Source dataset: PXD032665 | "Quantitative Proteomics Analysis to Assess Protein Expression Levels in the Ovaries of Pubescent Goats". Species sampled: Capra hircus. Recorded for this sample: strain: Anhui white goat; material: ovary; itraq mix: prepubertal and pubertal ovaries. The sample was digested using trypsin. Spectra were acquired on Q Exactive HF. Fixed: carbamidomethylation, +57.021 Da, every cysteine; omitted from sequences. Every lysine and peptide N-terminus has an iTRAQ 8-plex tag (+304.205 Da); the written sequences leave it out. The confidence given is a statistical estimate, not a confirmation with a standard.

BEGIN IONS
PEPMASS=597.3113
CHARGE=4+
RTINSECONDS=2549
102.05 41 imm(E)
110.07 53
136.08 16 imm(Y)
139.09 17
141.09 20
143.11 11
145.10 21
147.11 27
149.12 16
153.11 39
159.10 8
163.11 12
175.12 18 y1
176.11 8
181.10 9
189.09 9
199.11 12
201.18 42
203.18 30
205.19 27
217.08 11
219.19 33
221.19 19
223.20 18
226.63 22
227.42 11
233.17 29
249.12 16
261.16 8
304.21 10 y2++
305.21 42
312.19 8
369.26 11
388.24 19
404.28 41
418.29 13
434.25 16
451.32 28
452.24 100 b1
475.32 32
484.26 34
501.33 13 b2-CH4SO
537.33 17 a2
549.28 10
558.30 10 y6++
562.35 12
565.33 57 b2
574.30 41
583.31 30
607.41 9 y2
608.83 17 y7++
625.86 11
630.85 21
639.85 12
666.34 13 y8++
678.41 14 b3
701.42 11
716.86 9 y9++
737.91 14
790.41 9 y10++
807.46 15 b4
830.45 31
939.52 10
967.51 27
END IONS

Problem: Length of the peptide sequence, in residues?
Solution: 14 residues long.

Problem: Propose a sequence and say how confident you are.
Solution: M(ox)LLEFTDTSYEEKR (very strong)

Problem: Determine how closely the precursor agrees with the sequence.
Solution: Expected m/z 597.3160; deviation -7.8 ppm.

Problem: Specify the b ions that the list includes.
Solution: b1, b2, b3 and b4.

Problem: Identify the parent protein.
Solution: Glutathione S-transferase (A0A8C2RMX6), residues 35 to 48; number of other genes with the same peptide: 2.